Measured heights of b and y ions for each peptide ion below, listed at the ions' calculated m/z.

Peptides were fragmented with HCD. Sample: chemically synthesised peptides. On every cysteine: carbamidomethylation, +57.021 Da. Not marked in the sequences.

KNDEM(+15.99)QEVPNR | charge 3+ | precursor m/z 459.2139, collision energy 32
175.1190 120 y1
193.6110 100 y3(2+)
243.1452 20 b2
289.1619 50 y2
317.6287 80 b5(2+)
358.1721 50 b3
381.6580 20 b6(2+)
386.2146 999 y3
446.1793 30 b7(2+)
485.2831 300 y4
487.2147 100 b4
614.3256 120 y5
634.2501 90 b5
742.3842 30 y6
762.3087 90 b6
891.3513 90 b7

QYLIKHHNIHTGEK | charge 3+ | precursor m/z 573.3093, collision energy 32
147.1128 490 y1
286.1454 50 y5(2+)
292.1292 230 b2
333.1768 190 y3
405.2133 100 b3
434.2245 450 y4
468.2383 779 y8(2+)
536.7678 999 y9(2+)
571.2834 450 y5
600.8152 579 y10(2+)
657.3573 460 y11(2+)
684.3675 380 y6
713.8993 889 y12(2+)
786.4075 60 b13(2+)
795.4310 270 y13(2+)
798.4105 599 y7
935.4694 400 y8
1072.5283 220 y9

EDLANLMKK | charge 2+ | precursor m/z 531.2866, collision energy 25
147.1128 470 y1
245.0768 569 b2
275.2078 250 y2
317.1913 20 y5(2+)
352.7098 60 y6(2+)
358.1609 200 b3
406.2483 240 y3
409.2519 999 y7(2+)
429.1980 60 b4
466.7653 350 y8(2+)
519.3323 220 y4
543.2409 50 b5
633.3752 589 y5
656.3250 100 b6
704.4124 919 y6
787.3655 60 b7
817.4964 500 y7
915.4604 70 b8
932.5234 80 y8

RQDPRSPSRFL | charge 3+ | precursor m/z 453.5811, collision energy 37
132.1019 70 y1
279.1703 30 y2
285.1670 60 b2
400.1939 909 b3
431.7483 20 y7(2+)
480.2747 999 y8(2+)
522.3035 10 y4
619.3562 100 y5
706.3882 160 y6

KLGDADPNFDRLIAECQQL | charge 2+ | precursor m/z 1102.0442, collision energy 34
132.1019 30 y1
242.1863 100 b2
260.1605 100 y2
299.2078 60 b3
388.2191 40 y3
414.2347 240 b4
485.2718 90 b5
548.2497 90 y4
600.2988 999 b6
615.2991 20 b11(2+)
671.8411 30 b12(2+)
728.3832 60 b13(2+)
748.3294 20 y6
763.9017 30 b14(2+)
811.3945 20 b8
828.4230 100 b15(2+)
861.4135 10 y7
908.4384 60 b16(2+)
958.4629 50 b9
972.4677 120 b17(2+)
1036.4969 110 b18(2+)
1073.4899 40 b10
1130.5986 150 y9
1229.5909 20 b11
1245.6256 30 y10
1342.6750 20 b12
1392.6940 20 y11
1455.7590 40 b13
1603.7897 130 y13

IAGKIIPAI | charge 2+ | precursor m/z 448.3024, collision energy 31
132.1019 779 y1
185.1284 340 b2
203.1390 130 y2
242.1499 30 b3
298.7101 30 b6(2+)
300.1918 739 y3
347.2365 70 b7(2+)
370.2449 440 b4
413.2758 140 y4
483.3289 999 b5
596.4130 649 b6
693.4658 60 b7
711.4763 270 y7
764.5029 519 b8
782.5134 210 y8

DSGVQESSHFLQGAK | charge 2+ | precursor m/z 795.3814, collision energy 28
147.1128 270 y1
203.0663 30 b2
218.1499 70 y2
260.0877 509 b3
275.1714 619 y3
359.1561 539 b4
403.2299 360 y4
487.2147 170 b5
516.3140 310 y5
616.3069 500 y11(2+)
663.3824 380 y6
665.8411 290 y12(2+)
686.8101 120 b13(2+)
694.3519 559 y13(2+)
703.2893 40 b7
737.8679 749 y14(2+)
800.4413 320 y7
887.4734 480 y8
927.3802 210 b9
974.5054 999 y9
1074.4487 240 b10
1103.5480 939 y10
1187.5327 210 b11
1231.6066 859 y11
1315.5913 180 b12
1372.6128 50 b13
1443.6499 150 b14

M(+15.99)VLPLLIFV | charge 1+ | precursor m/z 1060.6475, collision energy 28
247.1111 370 b2
265.1547 60 y2
360.1952 999 b3
457.2479 130 b4
570.3320 490 b5
683.4160 809 b6
701.4596 529 y6
796.5001 490 b7
814.5437 90 y7
943.5685 90 b8

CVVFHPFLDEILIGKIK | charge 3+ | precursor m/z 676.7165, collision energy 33
147.1128 210 y1
260.1064 789 b2
260.1969 270 y2
322.1547 30 b5(2+)
336.2444 60 y6(2+)
359.1747 310 b3
388.2918 90 y3
392.7864 20 y7(2+)
444.2153 120 b7(2+)
445.3133 839 y4
500.7573 20 b8(2+)
506.2432 30 b4
558.2708 160 b9(2+)
558.3973 909 y5
622.7921 270 b10(2+)
643.3021 390 b5
671.4814 999 y6
679.3341 30 b11(2+)
693.4238 390 y12(2+)
740.3549 40 b6
761.9532 250 y13(2+)
784.5655 210 y7
835.4874 140 y14(2+)
885.0217 460 y15(2+)
887.4233 150 b7
913.6081 170 y8
934.5558 100 y16(2+)
941.5184 90 b16(2+)
1000.5073 90 b8
1028.6350 320 y9
1115.5343 190 b9
1141.7191 200 y10
1244.5769 619 b10
1288.7875 80 y11
1357.6609 180 b11
1385.8402 549 y12
1470.7450 70 b12

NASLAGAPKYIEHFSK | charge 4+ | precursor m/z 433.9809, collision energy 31
147.1128 340 y1
186.0873 220 b2
234.1448 330 y2
259.6397 30 y4(2+)
324.1610 30 y5(2+)
381.2133 310 y3
383.5415 240 y9(3+)
407.2205 20 y10(3+)
426.2277 330 y11(3+)
449.9067 490 y12(3+)
457.2405 30 b5
462.2347 100 y7(2+)
487.6014 30 y13(3+)
518.2722 260 y4
526.2822 130 y8(2+)
574.8086 829 y9(2+)
608.3220 30 b12(2+)
610.3271 220 y10(2+)
638.8379 420 y11(2+)
647.3148 180 y5
674.3564 999 y12(2+)
730.8984 70 y13(2+)
760.3988 180 y6
774.4145 30 y14(2+)
923.4622 290 y7
1051.5571 70 y8
1148.6099 50 y9

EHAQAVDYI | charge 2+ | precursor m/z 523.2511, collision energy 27
132.1019 400 y1
267.1088 80 b2
295.1652 330 y2
318.6586 20 b6(2+)
338.1459 80 b3
376.1721 70 b7(2+)
410.1922 30 y3
466.2045 100 b4
537.2416 290 b5
636.3100 270 b6
751.3369 999 b7
914.4003 400 b8

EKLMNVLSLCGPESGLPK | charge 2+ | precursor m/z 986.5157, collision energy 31
147.1128 90 y1
244.1656 999 y2
258.1448 170 b2
357.2496 40 y3
371.2289 430 b3
414.2711 100 y4
501.3031 160 y5
502.2694 130 b4
616.3123 70 b5
715.3807 180 b6
727.3985 160 y7
784.4199 330 y8
828.4648 140 b7
915.4968 60 b8
921.9944 20 y17(2+)
944.4506 360 y9
1028.5809 70 b9
1057.5347 210 y10
1144.5667 609 y11
1188.6116 40 b10
1245.6329 40 b11
1257.6508 559 y12
1356.7191 110 y13
1470.7621 140 y14
1471.7284 160 b13
1601.8026 70 y15
1728.8658 30 b16